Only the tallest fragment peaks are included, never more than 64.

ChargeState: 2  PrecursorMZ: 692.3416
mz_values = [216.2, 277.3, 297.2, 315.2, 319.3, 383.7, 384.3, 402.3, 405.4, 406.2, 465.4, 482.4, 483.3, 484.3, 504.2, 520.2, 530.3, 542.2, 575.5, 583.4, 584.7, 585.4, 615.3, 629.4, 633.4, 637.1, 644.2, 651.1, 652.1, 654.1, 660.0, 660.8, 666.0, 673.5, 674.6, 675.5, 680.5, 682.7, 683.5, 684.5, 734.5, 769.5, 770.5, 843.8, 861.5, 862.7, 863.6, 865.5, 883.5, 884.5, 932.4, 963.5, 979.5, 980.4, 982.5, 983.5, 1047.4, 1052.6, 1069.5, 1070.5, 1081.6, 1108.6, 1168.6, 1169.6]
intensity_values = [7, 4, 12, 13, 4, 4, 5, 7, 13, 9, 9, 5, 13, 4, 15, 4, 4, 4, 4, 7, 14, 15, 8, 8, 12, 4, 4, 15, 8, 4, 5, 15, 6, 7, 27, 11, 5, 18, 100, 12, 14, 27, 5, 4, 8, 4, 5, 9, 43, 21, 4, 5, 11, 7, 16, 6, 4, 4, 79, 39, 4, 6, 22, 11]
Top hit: NTVSVNGETYTAK (99%)
Precursor error: +0.6 ppm | Backbone bonds with an ion: 8 of 12
Matched peaks:
m/z 216.2: b2
m/z 297.2: b3-H2O
m/z 315.2: b3
m/z 319.3: y3
m/z 384.3: b4-H2O
m/z 402.3: b4
m/z 482.4: y4
m/z 483.3: b5-H2O
m/z 583.4: y5
m/z 615.3: b6
m/z 683.5: p-H2O^2
m/z 769.5: y7
m/z 770.5: y7 isotope
m/z 865.5: y8-H2O
m/z 883.5: y8
m/z 982.5: y9
m/z 983.5: y9 isotope
m/z 1052.6: y10-NH3
m/z 1069.5: y10
m/z 1070.5: y10 isotope
m/z 1168.6: y11
m/z 1169.6: y11 isotope

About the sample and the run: Species listed for the study: Bathymodiolus thermophilus and Bathymodiolus azoricus. Proteins were digested with trypsin. Low-resolution MS/MS; allow 0.5 m/z on fragment masses.